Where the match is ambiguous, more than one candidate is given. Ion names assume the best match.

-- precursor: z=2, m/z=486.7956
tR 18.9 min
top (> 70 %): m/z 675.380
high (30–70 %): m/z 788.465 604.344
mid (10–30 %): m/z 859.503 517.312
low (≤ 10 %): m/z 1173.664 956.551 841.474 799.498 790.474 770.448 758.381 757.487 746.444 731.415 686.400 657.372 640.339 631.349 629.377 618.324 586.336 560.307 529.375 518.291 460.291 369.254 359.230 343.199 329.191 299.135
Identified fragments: 329.19 is y7-18(2+) | 343.20 is internal-AIAS | 369.25 is b4 | 460.29 is y4 | 517.31 is y5 | 586.34 is y6-18 | 604.34 is y6 | 657.37 is y7-18 | 675.38 is y7 | 770.45 is y8-18 | 788.47 is y8 | 859.50 is y9
First choice: LAIASGTLAR, probability 0.99
Formula: C42H77N13O13
Calculated monoisotopic mass: 971.5764 Da
Intensity explained: 88%
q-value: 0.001

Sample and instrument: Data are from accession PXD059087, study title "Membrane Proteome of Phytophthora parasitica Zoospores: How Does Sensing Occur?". The sample was prepared from Phytophthora nicotianae. The enzyme used for digestion was trypsin. Instrument of acquisition: timsTOF Pro.